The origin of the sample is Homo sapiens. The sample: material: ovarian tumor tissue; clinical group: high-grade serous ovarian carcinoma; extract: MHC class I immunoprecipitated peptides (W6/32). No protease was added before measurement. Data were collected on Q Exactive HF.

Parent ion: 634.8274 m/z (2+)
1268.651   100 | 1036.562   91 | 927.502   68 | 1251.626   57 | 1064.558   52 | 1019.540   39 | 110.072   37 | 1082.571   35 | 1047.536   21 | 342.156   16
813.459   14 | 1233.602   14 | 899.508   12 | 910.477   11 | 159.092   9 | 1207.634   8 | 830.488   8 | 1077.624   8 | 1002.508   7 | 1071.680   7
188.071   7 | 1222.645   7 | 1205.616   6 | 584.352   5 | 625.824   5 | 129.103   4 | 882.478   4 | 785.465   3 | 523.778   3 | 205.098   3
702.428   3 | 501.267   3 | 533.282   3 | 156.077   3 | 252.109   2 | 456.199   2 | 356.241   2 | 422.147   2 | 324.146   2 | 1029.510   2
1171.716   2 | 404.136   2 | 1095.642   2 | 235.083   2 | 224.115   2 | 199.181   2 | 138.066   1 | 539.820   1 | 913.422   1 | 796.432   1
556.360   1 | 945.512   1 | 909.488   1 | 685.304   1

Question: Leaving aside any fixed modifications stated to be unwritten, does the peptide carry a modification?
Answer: No, none.

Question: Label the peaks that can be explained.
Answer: 205.098: y1 +W; 342.156: y2 +H; 456.199: y3 +N; 685.304: y5 +TQ; 913.422: y7 +VE; 356.241: b3 +KAR; 584.352: b5 +VE; 813.459: b7 +TQ; 927.502: b8 +N; 1064.558: b9 +H; 324.146: y2-H2O; 796.432: b7-NH3; 909.488: b8-H2O; 910.477: b8-NH3; 1047.536: b9-NH3; 523.778: b9-H2O^2; 556.360: a5; 785.465: a7; 899.508: a8; 1036.562: a9; 625.824: prec-H2O^2; 1268.651: prec; 110.072: imm H; 159.092: imm W

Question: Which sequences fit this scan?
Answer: KARVETQNHW 0.99

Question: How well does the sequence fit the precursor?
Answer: Calculation gives m/z 634.8284, hence an error of -1.5 ppm.